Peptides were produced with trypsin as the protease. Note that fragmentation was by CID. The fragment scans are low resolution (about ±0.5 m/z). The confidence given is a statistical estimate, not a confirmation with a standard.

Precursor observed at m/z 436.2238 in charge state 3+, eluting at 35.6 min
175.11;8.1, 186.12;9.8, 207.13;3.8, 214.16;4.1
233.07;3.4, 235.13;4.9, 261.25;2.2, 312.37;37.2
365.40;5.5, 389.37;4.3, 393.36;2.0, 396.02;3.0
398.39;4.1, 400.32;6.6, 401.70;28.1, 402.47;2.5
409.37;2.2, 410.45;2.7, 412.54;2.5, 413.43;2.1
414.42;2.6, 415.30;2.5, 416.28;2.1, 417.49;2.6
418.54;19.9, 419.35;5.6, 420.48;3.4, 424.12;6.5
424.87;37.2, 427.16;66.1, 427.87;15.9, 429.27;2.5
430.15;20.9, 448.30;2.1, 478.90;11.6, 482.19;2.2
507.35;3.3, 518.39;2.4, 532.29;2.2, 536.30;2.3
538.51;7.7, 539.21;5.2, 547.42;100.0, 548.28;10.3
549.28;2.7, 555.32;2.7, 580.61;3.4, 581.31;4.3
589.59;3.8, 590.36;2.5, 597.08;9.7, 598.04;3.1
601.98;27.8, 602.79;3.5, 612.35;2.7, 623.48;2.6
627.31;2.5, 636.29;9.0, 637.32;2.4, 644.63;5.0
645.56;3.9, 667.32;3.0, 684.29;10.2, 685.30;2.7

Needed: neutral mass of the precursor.
Neutral mass: 1305.650 Da; formula: (m/z − 1.00728) × 3.

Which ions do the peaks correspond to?
y_3 = 389.37, y_4 = 536.30, y_5 = 623.48, y_5++ = 312.37, y_8++ = 478.90, y_9++ = 547.42, y_10++ = 597.08, b_2 = 214.16, b_6 = 684.29, a_2 = 186.12, b_6 M+1 = 685.30

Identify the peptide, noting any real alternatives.
NVHFADSFNKK
Conf.: near certain, 98%
Close rivals: none in contention

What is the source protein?
Calnexin (A0A8W8L8I4), residues 109 to 119 (not unique: other genes encoding it, 8).